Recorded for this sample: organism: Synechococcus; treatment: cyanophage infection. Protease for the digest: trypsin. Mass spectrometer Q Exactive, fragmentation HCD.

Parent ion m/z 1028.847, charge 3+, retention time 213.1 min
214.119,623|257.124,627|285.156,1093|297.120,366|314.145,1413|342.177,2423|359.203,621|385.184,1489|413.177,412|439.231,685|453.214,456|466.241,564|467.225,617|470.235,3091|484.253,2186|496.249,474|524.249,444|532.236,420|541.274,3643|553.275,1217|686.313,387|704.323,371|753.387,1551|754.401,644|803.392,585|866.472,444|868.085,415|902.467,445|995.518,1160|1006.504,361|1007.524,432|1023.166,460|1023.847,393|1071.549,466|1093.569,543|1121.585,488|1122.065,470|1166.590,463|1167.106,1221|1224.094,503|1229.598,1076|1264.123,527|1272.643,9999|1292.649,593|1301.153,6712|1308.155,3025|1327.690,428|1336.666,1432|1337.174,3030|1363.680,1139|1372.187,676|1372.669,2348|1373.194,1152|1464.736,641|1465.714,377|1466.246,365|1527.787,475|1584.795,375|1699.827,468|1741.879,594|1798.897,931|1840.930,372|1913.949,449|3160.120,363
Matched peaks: b2 at 214.119; internal-QQ at 257.124; internal-GQQ at 314.145; b3 at 342.177; internal-GQQA at 385.184; b4-17 at 453.214; y3 at 466.241; b4 at 470.235; b5-17 at 524.249; b5 at 541.274; y4 at 553.275; y6 at 753.387; y7 at 866.472; y8 at 995.518; precursor-17^3 at 1023.166; b21^2 at 1166.590; y21^2 at 1224.094; y22-17^2 at 1264.123; y22^2 at 1272.643; b24-18^2 at 1301.153; y23^2 at 1308.155; y24-17^2 at 1363.680; y24^2 at 1372.187; y26^2 at 1464.736; y12 at 1527.787; y14 at 1741.879; y15 at 1840.930
Rank 1: [Carbamidomethyl]-VGQQAPDFTATAVVDQEFKEISLSQYR
Match probability: 85%
PTMs: carbamidomethylation on the N-terminus
Share of listed intensity explained: 62%
Backbone bonds with an ion: 14 of 26
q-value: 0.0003
Residues the ladder does not order: D7-A12, V14-D15, Q16-K19, S22-L23, Q25-R27